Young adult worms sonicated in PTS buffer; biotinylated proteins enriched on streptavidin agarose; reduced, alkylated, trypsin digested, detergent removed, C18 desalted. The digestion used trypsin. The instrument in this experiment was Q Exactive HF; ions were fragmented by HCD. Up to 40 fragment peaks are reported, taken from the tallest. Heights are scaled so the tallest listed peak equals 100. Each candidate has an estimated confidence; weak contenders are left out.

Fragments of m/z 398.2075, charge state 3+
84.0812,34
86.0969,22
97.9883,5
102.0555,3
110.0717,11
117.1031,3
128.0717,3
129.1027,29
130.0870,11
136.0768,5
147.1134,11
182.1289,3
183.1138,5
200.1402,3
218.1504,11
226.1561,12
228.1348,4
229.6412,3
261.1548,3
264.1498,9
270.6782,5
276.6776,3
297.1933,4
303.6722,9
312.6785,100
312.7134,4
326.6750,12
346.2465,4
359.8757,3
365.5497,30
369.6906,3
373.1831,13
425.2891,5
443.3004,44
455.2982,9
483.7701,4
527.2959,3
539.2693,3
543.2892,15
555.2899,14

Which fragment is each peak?
147.11	y1
218.15	y2
346.25	y3
443.30	y4
270.68	y5++
373.18	b3
129.10	y1-H2O
130.09	y1-NH3
200.14	y2-H2O
425.29	y4-H2O
555.29	b5-H3PO4
326.68	b6-H3PO4++
365.55	precursor-H3PO4+++
297.19	internal PKA
84.08	immonium K-NH3
86.10	immonium L/I
102.06	immonium E

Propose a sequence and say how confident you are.
SRELS(+79.97)PPKAK
Est. probability: 98%

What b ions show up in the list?
b3.

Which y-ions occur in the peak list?
y1, y2, y3, y4 and y5.

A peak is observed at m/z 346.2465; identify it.
m/z: 346.2465 | Ion: y3 | Description: the last 3 residues (KAK), charge 1+